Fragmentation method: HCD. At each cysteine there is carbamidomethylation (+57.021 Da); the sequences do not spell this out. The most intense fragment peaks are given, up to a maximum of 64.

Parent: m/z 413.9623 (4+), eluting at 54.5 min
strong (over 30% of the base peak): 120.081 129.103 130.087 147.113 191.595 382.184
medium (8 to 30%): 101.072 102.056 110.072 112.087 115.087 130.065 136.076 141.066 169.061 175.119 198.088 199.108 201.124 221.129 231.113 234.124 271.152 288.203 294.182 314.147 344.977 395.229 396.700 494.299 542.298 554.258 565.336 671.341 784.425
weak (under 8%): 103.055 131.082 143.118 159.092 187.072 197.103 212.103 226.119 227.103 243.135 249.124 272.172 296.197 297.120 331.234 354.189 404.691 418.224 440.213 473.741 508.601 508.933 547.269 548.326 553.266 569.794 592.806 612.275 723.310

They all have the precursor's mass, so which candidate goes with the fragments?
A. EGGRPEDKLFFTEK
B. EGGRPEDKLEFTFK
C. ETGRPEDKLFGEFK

Option B, EGGRPEDKLEFTFK.

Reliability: 99%
Peak annotations: 102.056 = a1 | 112.087 = imm(R-NH3) | 120.081 = imm(F) | 129.103 = y1-H2O | 130.087 = y1-NH3 | 147.113 = y1 | 169.061 = b2-H2O | 187.072 = b2 | 191.595 = b4-H2O++ | 199.108 = internal-PE-CO | 227.103 = internal-PE | 243.135 = internal-LE | 249.124 = b5++ | 271.152 = internal-GGR | 294.182 = y2 | 382.184 = b4-H2O | 395.229 = y3 | 508.601 = y13+++ | 508.933 = y13+++ isotope | 542.298 = y4 | 547.269 = b10-H2O++ | 569.794 = y9-H2O++ | 671.341 = y5 | 723.310 = b7-H2O | 784.425 = y6